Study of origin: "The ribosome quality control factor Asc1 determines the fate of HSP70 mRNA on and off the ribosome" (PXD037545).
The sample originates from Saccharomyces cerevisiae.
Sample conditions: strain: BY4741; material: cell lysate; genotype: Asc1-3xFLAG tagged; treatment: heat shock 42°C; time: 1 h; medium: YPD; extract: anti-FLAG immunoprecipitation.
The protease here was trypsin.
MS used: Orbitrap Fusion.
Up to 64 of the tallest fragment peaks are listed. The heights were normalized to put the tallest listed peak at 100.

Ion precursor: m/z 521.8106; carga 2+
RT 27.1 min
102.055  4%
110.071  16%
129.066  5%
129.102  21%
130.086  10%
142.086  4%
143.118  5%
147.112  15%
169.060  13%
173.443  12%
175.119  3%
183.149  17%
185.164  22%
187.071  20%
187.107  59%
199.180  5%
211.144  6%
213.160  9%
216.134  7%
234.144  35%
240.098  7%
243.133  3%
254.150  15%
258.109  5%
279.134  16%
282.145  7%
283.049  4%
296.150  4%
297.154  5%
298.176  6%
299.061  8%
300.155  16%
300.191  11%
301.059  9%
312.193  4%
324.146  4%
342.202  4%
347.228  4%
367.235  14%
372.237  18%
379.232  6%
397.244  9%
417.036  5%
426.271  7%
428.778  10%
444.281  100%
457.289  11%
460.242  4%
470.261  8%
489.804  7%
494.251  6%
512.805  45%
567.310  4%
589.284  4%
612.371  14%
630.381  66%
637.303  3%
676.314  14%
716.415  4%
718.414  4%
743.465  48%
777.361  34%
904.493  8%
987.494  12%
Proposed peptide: EGIIK[Carboxymethyl]PISK, probability 0.75
Neutral mass: 1041.607 Da
What each peak is: 102.055 [a1] | 129.102 [y1-H2O] | 130.086 [y1-NH3] | 147.112 [y1] | 169.060 [b2-H2O] | 183.149 [PI-CO internal] | 187.071 [b2] | 211.144 [PI internal] | 216.134 [y2-H2O] | 234.144 [y2] | 282.145 [b3-H2O] | 298.176 [PIS internal] | 300.155 [b3] | 300.191 [IK[Carboxymethyl] internal] | 347.228 [y3] | 372.237 [y6++] | 397.244 [IK[Carboxymethyl]P internal] | 426.271 [y4-H2O] | 428.778 [y7++] | 444.281 [y4] | 457.289 [y8++] | 512.805 [parent-H2O++] | 612.371 [y5-H2O] | 630.381 [y5] | 743.465 [y6]